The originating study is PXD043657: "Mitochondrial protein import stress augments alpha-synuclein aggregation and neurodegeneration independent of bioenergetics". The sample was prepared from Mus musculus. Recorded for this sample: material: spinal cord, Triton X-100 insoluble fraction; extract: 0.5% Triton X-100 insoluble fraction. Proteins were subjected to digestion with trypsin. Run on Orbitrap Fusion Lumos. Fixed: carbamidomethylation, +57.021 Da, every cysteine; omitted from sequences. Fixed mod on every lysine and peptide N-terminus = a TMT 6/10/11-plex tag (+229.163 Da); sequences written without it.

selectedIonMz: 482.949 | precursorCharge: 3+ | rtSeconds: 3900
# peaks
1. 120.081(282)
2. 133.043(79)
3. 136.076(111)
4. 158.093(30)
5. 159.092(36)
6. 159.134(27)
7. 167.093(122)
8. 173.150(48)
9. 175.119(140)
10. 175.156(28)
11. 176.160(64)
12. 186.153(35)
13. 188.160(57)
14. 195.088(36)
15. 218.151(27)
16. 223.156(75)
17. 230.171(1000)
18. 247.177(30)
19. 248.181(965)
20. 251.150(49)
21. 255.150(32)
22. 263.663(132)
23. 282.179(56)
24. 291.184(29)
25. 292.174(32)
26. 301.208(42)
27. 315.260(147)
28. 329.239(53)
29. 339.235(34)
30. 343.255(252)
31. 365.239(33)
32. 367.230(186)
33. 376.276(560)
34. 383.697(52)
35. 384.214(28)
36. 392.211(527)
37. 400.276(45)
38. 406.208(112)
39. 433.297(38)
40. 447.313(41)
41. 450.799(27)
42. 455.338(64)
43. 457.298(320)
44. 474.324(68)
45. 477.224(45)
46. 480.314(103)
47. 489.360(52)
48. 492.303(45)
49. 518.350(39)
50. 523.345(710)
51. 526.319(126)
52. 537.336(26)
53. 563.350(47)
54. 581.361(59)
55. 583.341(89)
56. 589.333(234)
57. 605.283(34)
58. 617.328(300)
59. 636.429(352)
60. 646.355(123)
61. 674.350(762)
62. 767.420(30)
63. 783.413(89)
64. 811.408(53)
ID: INCGHLFK
How sure: 0.99
Modifications: only the fixed ones; Share of listed intensity explained: 60%; Cleavages seen: 7 of 7; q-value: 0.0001; From protein: Regulator of microtubule dynamics protein 2 (Rmdn2, Q8BSE0)
Ions assigned:
230.171 intact tag
674.350 b4
523.345 y2
376.276 y1
636.429 y3
457.298 b2
617.328 b3
120.081 F immonium
343.255 b1
589.333 a3
315.260 a1
646.355 a4
167.093 internal GH-CO
406.208 b5++
783.413 a5
133.043 C(cam) immonium
223.156 internal HL-CO
811.408 b5
251.150 internal HL
195.088 internal GH